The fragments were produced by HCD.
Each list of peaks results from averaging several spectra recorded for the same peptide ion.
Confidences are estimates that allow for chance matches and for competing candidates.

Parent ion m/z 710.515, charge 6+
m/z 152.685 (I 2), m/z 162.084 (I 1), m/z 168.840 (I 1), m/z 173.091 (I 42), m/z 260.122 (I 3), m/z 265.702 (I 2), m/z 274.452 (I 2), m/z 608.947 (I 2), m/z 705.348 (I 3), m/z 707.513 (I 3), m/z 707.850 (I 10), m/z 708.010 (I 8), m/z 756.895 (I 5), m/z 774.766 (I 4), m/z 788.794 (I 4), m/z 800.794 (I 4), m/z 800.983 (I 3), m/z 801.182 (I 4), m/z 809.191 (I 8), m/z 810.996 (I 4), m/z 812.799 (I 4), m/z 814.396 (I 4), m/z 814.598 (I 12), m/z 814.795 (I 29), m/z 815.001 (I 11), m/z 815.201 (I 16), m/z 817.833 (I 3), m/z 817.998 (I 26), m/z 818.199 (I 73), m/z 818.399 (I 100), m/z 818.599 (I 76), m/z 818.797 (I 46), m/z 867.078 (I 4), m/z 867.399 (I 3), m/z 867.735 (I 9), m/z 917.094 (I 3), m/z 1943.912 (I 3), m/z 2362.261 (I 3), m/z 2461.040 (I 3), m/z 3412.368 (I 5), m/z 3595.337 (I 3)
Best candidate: LTVDKSRWQQGNVFSC(cam)SVM(ox)HEALHNHYTQKSLSLSPG 0.35; or LTVDKSRWQQGNVFSC(cam)SVMH(ox)EALHNHYTQKSLSLSPG 0.10; or LTVDKSRWQQGNVFSC(cam)SVMHEALH(ox)NHYTQKSLSLSPG 0.10; or LTVDKSRWQQGNVFSC(cam)SVMHEALHNH(ox)YTQKSLSLSPG 0.10
Peak annotations, taking the likeliest candidate:
| m/z | ion |
|---|---|
| 173.09 | y2 |
| 260.12 | y3 |
| 707.51 | precursor-H2O^6+ |
| 707.85 | y13-NH3^2+ |
| 756.90 | b13^2+ |
| 867.08 | y23^3+ |
| 867.40 | y23^3+ iso1 |
| 867.74 | y23^3+ iso2 |